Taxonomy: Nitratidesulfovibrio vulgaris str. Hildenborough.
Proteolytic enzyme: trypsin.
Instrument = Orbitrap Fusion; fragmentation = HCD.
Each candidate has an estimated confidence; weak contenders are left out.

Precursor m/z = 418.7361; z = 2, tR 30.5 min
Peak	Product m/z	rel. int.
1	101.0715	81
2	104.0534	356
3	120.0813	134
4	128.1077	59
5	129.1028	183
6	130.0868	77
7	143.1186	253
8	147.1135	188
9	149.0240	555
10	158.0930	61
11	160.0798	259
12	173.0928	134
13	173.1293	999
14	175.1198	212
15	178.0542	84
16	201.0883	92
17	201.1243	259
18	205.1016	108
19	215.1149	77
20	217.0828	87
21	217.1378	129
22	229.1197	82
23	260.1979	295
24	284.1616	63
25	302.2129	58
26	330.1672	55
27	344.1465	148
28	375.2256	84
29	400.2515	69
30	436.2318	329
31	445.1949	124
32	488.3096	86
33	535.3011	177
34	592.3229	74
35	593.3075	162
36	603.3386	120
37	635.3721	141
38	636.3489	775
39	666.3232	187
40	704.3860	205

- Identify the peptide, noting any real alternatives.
  #1 TVTVGFGR (0.99)

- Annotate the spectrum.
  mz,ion
175.1198,y1
436.2318,y4
535.3011,y5
636.3489,y6
201.1243,b2
158.0930,y1-NH3
215.1149,y2-NH3
284.1616,b3-H2O
173.1293,a2
120.0813,immonium F
Likely co-fragmented peptide: MTDLDLK (2+, m/z 418.22): y1 147.1135, y2 260.1979, y3 375.2256, y4 488.3096, y5 603.3386, y6 704.3860